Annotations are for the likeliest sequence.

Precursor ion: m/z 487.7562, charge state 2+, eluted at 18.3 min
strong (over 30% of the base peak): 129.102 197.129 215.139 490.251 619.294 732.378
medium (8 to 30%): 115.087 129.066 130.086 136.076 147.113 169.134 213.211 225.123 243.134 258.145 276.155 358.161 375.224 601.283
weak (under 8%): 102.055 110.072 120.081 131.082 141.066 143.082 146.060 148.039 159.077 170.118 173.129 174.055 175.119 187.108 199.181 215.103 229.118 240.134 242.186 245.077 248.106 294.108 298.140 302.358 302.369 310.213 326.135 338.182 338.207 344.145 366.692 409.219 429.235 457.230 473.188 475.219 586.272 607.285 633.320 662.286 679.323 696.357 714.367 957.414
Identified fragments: y5 619.294 | a2 215.139 | y6 732.378 | y4 490.251 | y1-H2O 129.102 | b2 243.134 | y5-H2O 601.283 | y3 375.224 | y2 276.155 | y1 147.113 | y2-H2O 258.145 | IED internal 358.161 | y1-NH3 130.086 | b2-H2O 225.123 | b3-H2O 338.207 | EDV internal 344.145 | a1 102.055 | y6 2+ 366.692 | ED internal 245.077 | IEDV internal 457.230 | EDV-H2O internal 326.135 | EDVE internal 473.188 | DV internal 215.103 | VE internal 229.118 | DV-CO internal 187.108 | y6-H2O 714.367
Rank 1: EIIEDVEK
Confidence in the match: very strong
Molecular formula: C42H71N9O17
Precursor error: +1.1 ppm
Matched intensity: 69%
Bond coverage: 6 of 7
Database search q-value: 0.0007
Precursor neutral mass: 973.498 Da
Cleavage: one end was not made by the enzyme
Stretches of unproven order: E1-I2

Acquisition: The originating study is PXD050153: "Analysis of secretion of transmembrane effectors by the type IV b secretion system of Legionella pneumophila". Source organism: Legionella pneumophila. Proteins were subjected to digestion with trypsin. Instrument: Q Exactive, HCD.